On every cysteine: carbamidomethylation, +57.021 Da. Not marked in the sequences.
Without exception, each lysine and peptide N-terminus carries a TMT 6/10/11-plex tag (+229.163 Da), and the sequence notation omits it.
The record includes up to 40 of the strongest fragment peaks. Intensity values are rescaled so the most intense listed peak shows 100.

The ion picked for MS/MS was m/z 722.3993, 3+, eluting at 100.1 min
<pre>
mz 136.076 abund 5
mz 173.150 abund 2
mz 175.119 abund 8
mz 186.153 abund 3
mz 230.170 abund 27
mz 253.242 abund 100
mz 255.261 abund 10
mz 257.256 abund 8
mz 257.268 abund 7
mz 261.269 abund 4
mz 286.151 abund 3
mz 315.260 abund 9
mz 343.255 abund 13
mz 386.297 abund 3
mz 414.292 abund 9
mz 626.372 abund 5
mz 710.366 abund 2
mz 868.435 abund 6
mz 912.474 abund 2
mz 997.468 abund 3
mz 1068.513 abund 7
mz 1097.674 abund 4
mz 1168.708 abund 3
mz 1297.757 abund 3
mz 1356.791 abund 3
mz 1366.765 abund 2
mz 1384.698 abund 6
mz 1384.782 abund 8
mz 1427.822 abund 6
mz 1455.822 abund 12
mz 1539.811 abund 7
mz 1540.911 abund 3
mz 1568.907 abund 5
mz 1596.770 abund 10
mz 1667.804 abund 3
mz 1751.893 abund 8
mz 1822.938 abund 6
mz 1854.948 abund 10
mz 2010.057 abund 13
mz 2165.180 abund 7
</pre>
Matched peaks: y1 +R (175.12), y5 (710.37), y7 +SA (868.44), y9 +AE (1068.51), y11 +NK (1539.81), y13 +PD (1751.89), y14 +A (1822.94), b1 +L (343.26), b2 +A (414.29), b4 +PD (626.37), b6 +NK (1097.67), b7 +A (1168.71), b8 +E (1297.76), b9 +S (1384.78), b10 +A (1455.82), b11 +L (1568.91), y2-NH3 (286.15), b9-H2O (1366.77), a1 (315.26), a2 (386.30), a9 (1356.79), a10 (1427.82), a11 (1540.91), p (2165.18), Imm-Y (136.08), cleaved tag (230.17)
Proposed peptide: LAPDNKAESALMYQR
Estimated probability: 0.99
Mods: only the fixed ones
Monoisotopic mass: 2164.1716 Da
Precursor error: +2.1 ppm
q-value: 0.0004
Taxon: Cyprinodon variegatus
Neutral mass: 2164.176 Da

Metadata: Biological source: Cyprinodon variegatus. Experimental condition: run type: fraction series; material: liver; sex: male; TMT mix: 5 ethinyl estradiol 100 ng/L pools and 5 solvent control (DMSO) pools; time: 7 days exposure. The protease here was trypsin. Tandem mass spectra were obtained on LTQ Orbitrap Elite.